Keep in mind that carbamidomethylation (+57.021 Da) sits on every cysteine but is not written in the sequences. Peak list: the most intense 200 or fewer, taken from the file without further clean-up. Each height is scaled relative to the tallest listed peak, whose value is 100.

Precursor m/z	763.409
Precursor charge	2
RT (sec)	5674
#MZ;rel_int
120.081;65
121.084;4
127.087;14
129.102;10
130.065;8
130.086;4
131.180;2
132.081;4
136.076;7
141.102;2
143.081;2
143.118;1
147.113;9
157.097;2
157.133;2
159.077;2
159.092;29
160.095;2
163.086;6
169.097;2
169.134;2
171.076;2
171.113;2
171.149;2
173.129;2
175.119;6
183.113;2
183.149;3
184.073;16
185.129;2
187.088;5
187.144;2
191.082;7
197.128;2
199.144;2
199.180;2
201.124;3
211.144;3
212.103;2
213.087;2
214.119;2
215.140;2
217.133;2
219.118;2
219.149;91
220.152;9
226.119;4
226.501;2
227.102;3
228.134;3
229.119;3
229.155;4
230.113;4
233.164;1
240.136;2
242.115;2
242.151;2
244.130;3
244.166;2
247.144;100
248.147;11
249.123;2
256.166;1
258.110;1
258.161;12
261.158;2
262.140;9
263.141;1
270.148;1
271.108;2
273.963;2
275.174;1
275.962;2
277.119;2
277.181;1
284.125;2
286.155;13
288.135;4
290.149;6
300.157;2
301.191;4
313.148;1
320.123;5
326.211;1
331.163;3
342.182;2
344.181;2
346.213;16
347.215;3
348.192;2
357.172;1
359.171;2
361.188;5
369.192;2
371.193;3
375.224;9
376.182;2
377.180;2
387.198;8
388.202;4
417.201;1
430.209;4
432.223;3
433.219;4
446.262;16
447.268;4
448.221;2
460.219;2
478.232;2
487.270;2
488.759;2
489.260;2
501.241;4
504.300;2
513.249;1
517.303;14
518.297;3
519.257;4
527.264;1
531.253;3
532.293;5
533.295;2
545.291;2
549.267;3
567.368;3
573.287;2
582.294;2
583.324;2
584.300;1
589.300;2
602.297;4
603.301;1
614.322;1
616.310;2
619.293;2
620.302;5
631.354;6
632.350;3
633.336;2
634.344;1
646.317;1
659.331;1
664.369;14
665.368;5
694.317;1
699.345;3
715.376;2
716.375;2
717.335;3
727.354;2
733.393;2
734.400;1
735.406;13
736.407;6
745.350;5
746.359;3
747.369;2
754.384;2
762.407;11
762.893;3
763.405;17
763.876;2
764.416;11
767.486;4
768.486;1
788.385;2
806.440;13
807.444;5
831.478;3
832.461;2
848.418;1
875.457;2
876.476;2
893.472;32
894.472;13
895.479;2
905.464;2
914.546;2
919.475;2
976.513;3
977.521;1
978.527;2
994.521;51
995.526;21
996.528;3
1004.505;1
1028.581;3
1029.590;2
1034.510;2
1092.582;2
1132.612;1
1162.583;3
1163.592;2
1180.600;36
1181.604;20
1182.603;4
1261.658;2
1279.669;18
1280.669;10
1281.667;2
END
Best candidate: FVVWTSAAFAALDK (firm, 99%)
Intensity explained: 69% | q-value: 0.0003
Identified fragments:
120.08 imm(F)
121.08 imm(F) isotope
129.10 y1-H2O
130.09 y1-NH3
143.08 AA internal
147.11 y1
157.13 AL-CO internal
159.08 SA internal
159.09 imm(W)
160.10 imm(W) isotope
171.15 VV-CO internal
185.13 AL internal
199.14 VV internal
201.12 LD-CO internal
212.10 SAA-H2O internal
219.15 a2
220.15 a2 isotope
229.12 LD internal
230.11 SAA internal
244.13 y2-H2O
247.14 b2
248.15 b2 isotope
256.17 AAL internal
258.16 VW-CO internal
262.14 y2
263.14 y2 isotope
286.16 VW internal
288.14 WT internal
290.15 AAF internal
300.16 ALD internal
331.16 TSAA internal
346.21 b3
347.22 b3 isotope
361.19 AAFA internal
371.19 AALD internal
375.22 y3
377.18 SAAF internal
446.26 y4
447.27 y4 isotope
488.76 y10-H2O 2+
489.26 y10-H2O 2+ isotope
504.30 a4
517.30 y5
532.29 b4
533.30 b4 isotope
582.29 y11-NH3 2+
633.34 b5
634.34 b5 isotope
664.37 y6
665.37 y6 isotope
735.41 y7
736.41 y7 isotope
763.41 precursor 2+
806.44 y8
807.44 y8 isotope
875.46 y9-H2O
893.47 y9
894.47 y9 isotope
895.48 y9 2nd isotope
976.51 y10-H2O
977.52 y10-H2O isotope
994.52 y10
995.53 y10 isotope
996.53 y10 2nd isotope
1162.58 y11-H2O
1163.59 y11-H2O isotope
1180.60 y11
1181.60 y11 isotope
1182.60 y11 2nd isotope
1261.66 y12-H2O
1279.67 y12
1280.67 y12 isotope
1281.67 y12 2nd isotope

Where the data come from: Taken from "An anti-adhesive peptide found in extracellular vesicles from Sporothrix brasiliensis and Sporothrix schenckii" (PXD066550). In terms of species, the sample is from Sporothrix sp. Digestion enzyme: trypsin. Setup: Orbitrap Exploris 480, HCD.